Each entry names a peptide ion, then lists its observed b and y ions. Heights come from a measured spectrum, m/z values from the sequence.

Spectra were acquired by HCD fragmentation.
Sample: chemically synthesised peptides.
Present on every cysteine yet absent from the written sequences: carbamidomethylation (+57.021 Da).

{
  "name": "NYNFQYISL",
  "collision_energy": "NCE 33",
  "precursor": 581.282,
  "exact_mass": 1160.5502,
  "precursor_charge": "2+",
  "ions": [[132.102, 66, "y1"], [219.134, 100, "y2"], [278.114, 29, "b2"], [392.156, 21, "b3"], [539.225, 27, "b4"], [667.283, 21, "b5"], [830.347, 27, "b6"]]
}

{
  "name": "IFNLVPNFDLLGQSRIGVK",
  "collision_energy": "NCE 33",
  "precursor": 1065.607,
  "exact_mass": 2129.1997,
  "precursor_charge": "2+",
  "ions": [[261.160, 12, "b2"], [303.203, 1, "y3"], [375.203, 92, "b3"], [416.287, 2, "y4"], [488.287, 37, "b4"], [587.355, 7, "b5"], [659.420, 4, "y6"], [772.433, 38, "y14++"], [821.967, 4, "y15++"], [844.500, 14, "y8"], [957.584, 6, "y9"], [1070.668, 15, "y10"], [1185.695, 7, "y11"], [1332.763, 2, "y12"], [1446.806, 2, "y13"], [1543.859, 100, "y14"], [1642.927, 6, "y15"]]
}

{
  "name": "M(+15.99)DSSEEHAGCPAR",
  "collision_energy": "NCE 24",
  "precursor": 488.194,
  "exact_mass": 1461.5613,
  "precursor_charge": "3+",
  "ions": [[172.108, 4, "y3++"], [175.119, 3, "y1"], [252.123, 1, "y4++"], [263.070, 29, "b2"], [316.153, 2, "y6++"], [343.209, 23, "y3"], [350.102, 4, "b3"], [384.682, 15, "y7++"], [416.643, 11, "b7++"], [449.203, 24, "y8++"], [452.161, 5, "b8++"], [480.672, 1, "b9++"], [503.239, 5, "y4"], [513.725, 14, "y9++"], [557.241, 45, "y10++"], [560.261, 26, "y5"], [560.687, 2, "b10++"], [600.757, 100, "y11++"], [631.298, 25, "y6"], [658.270, 58, "y12++"], [695.219, 2, "b6"], [768.357, 4, "y7"]]
}

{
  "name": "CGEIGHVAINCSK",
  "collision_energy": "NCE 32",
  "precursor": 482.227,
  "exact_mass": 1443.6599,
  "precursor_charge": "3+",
  "ions": [[147.113, 15, "y1"], [218.059, 17, "b2"], [234.145, 14, "y2"], [327.637, 31, "b6++"], [347.102, 19, "b3"], [377.171, 6, "b7++"], [394.175, 23, "y3"], [412.690, 5, "b8++"], [460.186, 1, "b4"], [464.737, 25, "y8++"], [469.232, 1, "b9++"], [493.248, 33, "y9++"], [508.218, 44, "y4"], [517.208, 6, "b5"], [549.790, 23, "y10++"], [614.311, 11, "y11++"], [621.302, 35, "y5"], [642.822, 40, "y12++"], [654.266, 22, "b6"], [692.340, 100, "y6"], [753.335, 3, "b7"], [791.408, 51, "y7"], [824.372, 3, "b8"], [928.467, 5, "y8"], [937.456, 2, "b9"], [985.488, 9, "y9"], [1051.499, 2, "b10"]]
}

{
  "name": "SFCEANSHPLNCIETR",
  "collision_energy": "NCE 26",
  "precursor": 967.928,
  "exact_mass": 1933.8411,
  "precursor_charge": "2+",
  "ions": [[175.119, 3, "y1"], [235.108, 1, "b2"], [276.167, 14, "y2"], [395.138, 2, "b3"], [405.209, 4, "y3"], [518.293, 2, "y4"], [524.181, 5, "b4"], [570.285, 1, "y9++"], [595.218, 5, "b5"], [670.822, 2, "y11++"], [678.324, 6, "y5"], [706.341, 12, "y12++"], [709.261, 1, "b6"], [770.862, 7, "y13++"], [792.367, 8, "y6"], [796.293, 7, "b7"], [850.878, 18, "y14++"], [933.352, 37, "b8"], [1002.504, 100, "y8"], [1030.405, 2, "b9"], [1139.563, 15, "y9"], [1143.489, 3, "b10"], [1226.595, 10, "y10"], [1257.532, 5, "b11"], [1340.638, 6, "y11"], [1411.675, 2, "y12"]]
}

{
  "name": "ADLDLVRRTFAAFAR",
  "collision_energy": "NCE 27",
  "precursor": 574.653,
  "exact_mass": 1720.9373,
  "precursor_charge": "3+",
  "ions": [[175.119, 80, "y1"], [187.071, 20, "b2"], [470.272, 60, "b8++"], [535.299, 40, "y5"], [548.312, 40, "y9++"], [738.902, 40, "b13++"], [774.420, 100, "b14++"], [783.436, 60, "b7"]]
}

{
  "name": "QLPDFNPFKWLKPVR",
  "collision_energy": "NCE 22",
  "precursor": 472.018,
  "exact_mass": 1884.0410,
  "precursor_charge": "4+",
  "ions": [[186.124, 1, "y3++"], [242.150, 8, "b2"], [371.240, 6, "y3"], [390.910, 5, "y9+++"], [399.753, 1, "y6++"], [454.230, 1, "b4"], [477.947, 8, "y11+++"], [516.289, 5, "y12+++"], [537.335, 1, "y8++"], [548.640, 100, "y13+++"], [585.861, 16, "y9++"], [601.298, 1, "b5"], [642.882, 2, "y10++"], [716.417, 2, "y11++"], [773.930, 3, "y12++"]]
}

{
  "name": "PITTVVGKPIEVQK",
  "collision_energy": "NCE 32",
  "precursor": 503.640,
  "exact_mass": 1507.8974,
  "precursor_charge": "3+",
  "ions": [[147.113, 27, "y1"], [211.144, 50, "b2"], [275.171, 16, "y2"], [312.192, 23, "b3"], [357.213, 47, "y6++"], [374.240, 18, "y3"], [413.239, 17, "b4"], [421.261, 4, "y7++"], [449.771, 8, "y8++"], [499.306, 16, "y9++"], [503.282, 45, "y4"], [512.308, 18, "b5"], [548.840, 14, "y10++"], [599.364, 19, "y11++"], [611.376, 7, "b6"], [616.366, 8, "y5"], [649.888, 70, "y12++"], [706.430, 17, "y13++"], [713.419, 100, "y6"], [796.493, 4, "b8"], [841.514, 5, "y7"], [898.536, 33, "y8"], [997.604, 22, "y9"], [1096.672, 8, "y10"], [1197.720, 3, "y11"]]
}

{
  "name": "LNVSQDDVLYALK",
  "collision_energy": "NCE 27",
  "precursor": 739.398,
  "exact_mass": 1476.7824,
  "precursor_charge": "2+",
  "ions": [[147.113, 13, "y1"], [228.134, 88, "b2"], [260.197, 9, "y2"], [327.203, 18, "b3"], [331.234, 21, "y3"], [414.235, 8, "b4"], [494.297, 17, "y4"], [532.785, 7, "y9++"], [542.293, 2, "b5"], [576.301, 12, "y10++"], [607.381, 12, "y5"], [625.835, 31, "y11++"], [682.856, 9, "y12++"], [706.450, 12, "y6"], [821.477, 15, "y7"], [936.504, 51, "y8"], [984.500, 2, "b9"], [1064.562, 48, "y9"], [1151.594, 100, "y10"], [1250.663, 43, "y11"]]
}